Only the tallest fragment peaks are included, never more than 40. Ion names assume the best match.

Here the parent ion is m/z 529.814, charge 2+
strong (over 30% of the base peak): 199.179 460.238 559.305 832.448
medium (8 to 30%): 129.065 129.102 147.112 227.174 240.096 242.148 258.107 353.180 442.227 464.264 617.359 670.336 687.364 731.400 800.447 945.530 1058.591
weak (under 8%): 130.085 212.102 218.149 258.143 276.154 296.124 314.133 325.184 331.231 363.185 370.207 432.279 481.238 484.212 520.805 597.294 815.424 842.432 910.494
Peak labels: 129.102 = y1-H2O, 130.085 = y1-NH3, 147.112 = y1, 199.179 = a2, 218.149 = y2, 227.174 = b2, 331.231 = y3, 432.279 = y4, 464.264 = y9-H2O++, 520.805 = precursor-H2O++, 617.359 = y6, 731.400 = y7, 815.424 = y8-NH3, 832.448 = y8, 945.530 = y9
Shortlist:
1. ILTNNATIAK, probability 99%
PTMs: none | Formula: C46H83N13O15 | Theoretical neutral mass: 1057.6132 Da | Bond coverage: 8 of 9 | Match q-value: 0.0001

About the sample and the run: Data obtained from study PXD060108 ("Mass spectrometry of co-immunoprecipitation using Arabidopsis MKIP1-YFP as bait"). Derived from Arabidopsis thaliana. Proteolysis: trypsin. The instrument in this experiment was Q Exactive. The peak lists were processed by MaxQuant, which moves fragments of known charge to their 1+ m/z.